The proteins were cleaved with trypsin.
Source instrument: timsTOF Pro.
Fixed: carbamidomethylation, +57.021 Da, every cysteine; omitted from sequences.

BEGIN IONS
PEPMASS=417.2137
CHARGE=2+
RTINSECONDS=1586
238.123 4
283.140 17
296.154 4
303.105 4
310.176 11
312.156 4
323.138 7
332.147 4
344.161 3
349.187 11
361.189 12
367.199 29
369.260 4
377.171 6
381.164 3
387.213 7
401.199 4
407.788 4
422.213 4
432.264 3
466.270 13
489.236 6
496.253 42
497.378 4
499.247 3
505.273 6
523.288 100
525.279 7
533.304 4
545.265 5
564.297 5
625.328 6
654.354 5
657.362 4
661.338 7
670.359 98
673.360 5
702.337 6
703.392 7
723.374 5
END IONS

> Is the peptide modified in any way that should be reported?
No, none.

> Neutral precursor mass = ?
832.413 Da; that is (m/z − 1.00728) times 2.

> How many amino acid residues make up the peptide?
7 residues in total.

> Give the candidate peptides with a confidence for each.
YFGVGYK (99%)

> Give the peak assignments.
* 283.140 = a(2)
* 310.176 = y(2)
* 349.187 = y(3)-H2O
* 361.189 = FGVG internal
* 367.199 = y(3)
* 466.270 = y(4)
* 523.288 = y(5)
* 670.359 = y(6)

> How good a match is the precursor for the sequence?
Calculated m/z 417.2132 implies an error of +1.1 ppm.